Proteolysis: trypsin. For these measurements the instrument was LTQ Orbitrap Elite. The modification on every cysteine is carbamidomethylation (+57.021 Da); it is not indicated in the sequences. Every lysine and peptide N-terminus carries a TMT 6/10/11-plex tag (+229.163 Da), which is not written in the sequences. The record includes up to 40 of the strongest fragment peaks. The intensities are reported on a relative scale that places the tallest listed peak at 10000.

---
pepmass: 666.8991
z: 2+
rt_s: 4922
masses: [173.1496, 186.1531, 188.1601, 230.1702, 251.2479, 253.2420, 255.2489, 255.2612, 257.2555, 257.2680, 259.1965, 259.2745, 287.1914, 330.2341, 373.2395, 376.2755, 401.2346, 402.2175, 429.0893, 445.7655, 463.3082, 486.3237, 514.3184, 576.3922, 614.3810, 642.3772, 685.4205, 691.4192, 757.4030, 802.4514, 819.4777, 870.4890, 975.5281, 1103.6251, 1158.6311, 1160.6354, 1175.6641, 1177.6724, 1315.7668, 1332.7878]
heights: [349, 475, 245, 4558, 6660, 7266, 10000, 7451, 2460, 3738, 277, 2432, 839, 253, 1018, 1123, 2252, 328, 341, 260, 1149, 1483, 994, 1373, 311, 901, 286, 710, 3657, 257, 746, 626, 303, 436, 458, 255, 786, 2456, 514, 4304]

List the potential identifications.
GNIQDLSK
Confidence: 0.99

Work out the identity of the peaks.
230.1702 whole tag | 1332.7878 precursor | 757.4030 b5 | 401.2346 b2 | 486.3237 a3 | 576.3922 y3 | 463.3082 y2 | 376.2755 y1 | 373.2395 a2 | 514.3184 b3 | 642.3772 b4 | 287.1914 b1 | 819.4777 y5 | 691.4192 y4 | 870.4890 b6 | 614.3810 a4 | 259.1965 a1 | 802.4514 y5-NH3

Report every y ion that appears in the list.
y1, y2, y3, y4 and y5.